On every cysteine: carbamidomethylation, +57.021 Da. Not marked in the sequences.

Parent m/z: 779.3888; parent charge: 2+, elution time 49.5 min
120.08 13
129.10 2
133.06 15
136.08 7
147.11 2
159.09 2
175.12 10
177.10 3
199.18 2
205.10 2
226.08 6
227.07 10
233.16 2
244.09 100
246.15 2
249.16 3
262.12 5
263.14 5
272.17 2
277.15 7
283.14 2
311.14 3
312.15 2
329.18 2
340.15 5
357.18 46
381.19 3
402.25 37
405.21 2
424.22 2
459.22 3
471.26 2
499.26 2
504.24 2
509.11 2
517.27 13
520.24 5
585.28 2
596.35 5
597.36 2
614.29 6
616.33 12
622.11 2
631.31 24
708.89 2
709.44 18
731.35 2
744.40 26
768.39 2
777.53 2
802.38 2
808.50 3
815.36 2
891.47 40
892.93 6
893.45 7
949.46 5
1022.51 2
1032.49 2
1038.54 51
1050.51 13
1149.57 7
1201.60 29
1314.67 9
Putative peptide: DQLYFFINN[+0.9840]NIR
Probability: 98%
Modifications: deamidation on N9
Formula: C72H104N18O21
Monoisotopic mass: 1556.7623 Da
Protein match: Tetraspanin-5 (TSPAN5, P62079)
Neutral mass: 1556.763 Da
Annotation: 120.08 (imm. F), 136.08 (imm. Y), 175.12 (y1), 226.08 (b2-H2O), 227.07 (b2-NH3), 244.09 (b2), 249.16 (int(LY-CO)), 277.15 (int(LY)), 283.14 (int(YF-CO)), 311.14 (int(YF)), 329.18 (a3), 340.15 (b3-NH3), 357.18 (b3), 402.25 (y3), 405.21 (int(QLY)), 424.22 (int(LYF)), 517.27 (y4), 520.24 (b4), 614.29 (y5-NH3), 631.31 (y5), 744.40 (y6), 891.47 (y7), 1038.54 (y8), 1201.60 (y9), 1314.67 (y10)

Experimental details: Sample organism: Homo sapiens. Proteins were subjected to digestion with trypsin. Tandem mass spectra were obtained by HCD.